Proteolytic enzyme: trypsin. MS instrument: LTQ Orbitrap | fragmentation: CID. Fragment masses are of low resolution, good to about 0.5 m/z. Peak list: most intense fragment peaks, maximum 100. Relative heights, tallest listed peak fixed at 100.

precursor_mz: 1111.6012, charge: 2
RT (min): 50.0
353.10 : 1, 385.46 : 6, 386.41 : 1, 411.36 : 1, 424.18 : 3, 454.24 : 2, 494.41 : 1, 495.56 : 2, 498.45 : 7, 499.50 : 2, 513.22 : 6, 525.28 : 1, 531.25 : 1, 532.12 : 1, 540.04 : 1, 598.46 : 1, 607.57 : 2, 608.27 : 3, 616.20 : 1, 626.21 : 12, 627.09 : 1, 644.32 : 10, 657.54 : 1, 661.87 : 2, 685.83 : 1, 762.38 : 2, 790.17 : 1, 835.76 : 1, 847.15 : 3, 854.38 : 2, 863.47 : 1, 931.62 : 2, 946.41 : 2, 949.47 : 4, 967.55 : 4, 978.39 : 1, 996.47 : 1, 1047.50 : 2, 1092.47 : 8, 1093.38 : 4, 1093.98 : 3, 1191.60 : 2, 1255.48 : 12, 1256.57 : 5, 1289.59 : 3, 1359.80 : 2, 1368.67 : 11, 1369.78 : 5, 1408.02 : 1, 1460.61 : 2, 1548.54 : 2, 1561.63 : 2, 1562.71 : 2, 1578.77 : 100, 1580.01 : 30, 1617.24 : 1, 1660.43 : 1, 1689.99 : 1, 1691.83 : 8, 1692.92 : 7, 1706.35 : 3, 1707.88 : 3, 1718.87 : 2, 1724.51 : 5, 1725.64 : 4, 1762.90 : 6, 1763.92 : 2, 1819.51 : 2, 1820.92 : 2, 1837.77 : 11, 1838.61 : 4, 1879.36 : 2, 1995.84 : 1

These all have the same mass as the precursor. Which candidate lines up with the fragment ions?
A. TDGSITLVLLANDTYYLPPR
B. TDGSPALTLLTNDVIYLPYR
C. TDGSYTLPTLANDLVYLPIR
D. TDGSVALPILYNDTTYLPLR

D, i.e. TDGSVALPILYNDTTYLPLR. Count of matched b and y ions: 2 for A, 3 for B, 9 for C and 23 for D.

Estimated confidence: fairly confident, 90%
Matched peaks: 498.45 [y4]; 1092.47 [y9]; 1255.48 [y10]; 1368.67 [y11]; 1578.77 [y13]; 1691.83 [y14]; 1762.90 [y15]; 644.32 [b7]; 967.55 [b10]; 1359.80 [b13]; 1460.61 [b14]; 1837.77 [b17]; 513.22 [b6-H2O]; 626.21 [b7-H2O]; 949.47 [b10-H2O]; 1707.88 [b16-NH3]; 499.50 [y4 13C]; 627.09 [b7-H2O 13C]; 1093.38 [y9 13C]; 1256.57 [y10 13C]; 1369.78 [y11 13C]; 1692.92 [y14 13C]; 1763.92 [y15 13C]; 1838.61 [b17 13C]